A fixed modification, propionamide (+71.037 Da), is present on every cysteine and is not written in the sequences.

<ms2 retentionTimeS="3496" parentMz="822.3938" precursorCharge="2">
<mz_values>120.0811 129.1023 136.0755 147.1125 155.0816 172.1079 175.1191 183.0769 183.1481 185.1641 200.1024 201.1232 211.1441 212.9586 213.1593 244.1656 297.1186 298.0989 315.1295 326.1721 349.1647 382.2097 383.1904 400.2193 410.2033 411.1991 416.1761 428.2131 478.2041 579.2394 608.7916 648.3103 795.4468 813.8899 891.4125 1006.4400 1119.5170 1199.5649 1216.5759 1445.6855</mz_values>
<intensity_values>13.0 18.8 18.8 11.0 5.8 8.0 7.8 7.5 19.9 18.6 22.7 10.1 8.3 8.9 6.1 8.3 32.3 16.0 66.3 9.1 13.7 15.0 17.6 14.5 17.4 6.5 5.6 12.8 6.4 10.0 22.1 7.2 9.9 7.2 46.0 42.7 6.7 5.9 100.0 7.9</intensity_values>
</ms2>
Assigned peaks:
y10: 1216.5759
b3: 315.1295
y7: 891.4125
y8: 1006.4400
b3-H2O: 297.1186
b2: 200.1024
y10²⁺: 608.7916
internal IP-CO: 183.1481
internal PIN[Deamidated]G: 383.1904
b4-H2O: 410.2033
a4: 400.2193
y2: 349.1647
b4: 428.2131
internal DIP: 326.1721
internal IP: 211.1441
a2: 172.1079
y1: 175.1191
b2-NH3: 183.0769
y5: 648.3103
y9: 1119.5170
y3: 478.2041
Best match: QADIPIN[Deamidated]GWAVECR - 99%
Chemical formula: C71H110N20O23S; Calculated monoisotopic mass: 1642.7773 Da; Precursor error: -2.6 ppm; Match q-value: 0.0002; Protein's organism: Bos taurus

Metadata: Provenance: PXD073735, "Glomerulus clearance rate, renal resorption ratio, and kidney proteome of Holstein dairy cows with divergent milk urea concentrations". Origin (species): Bos taurus. Sample details: strain: German Holstein; material: kidney cortex and medulla; medium: total mixed ration, 15% crude protein. The sample was digested using trypsin. Measured on Q Exactive HF.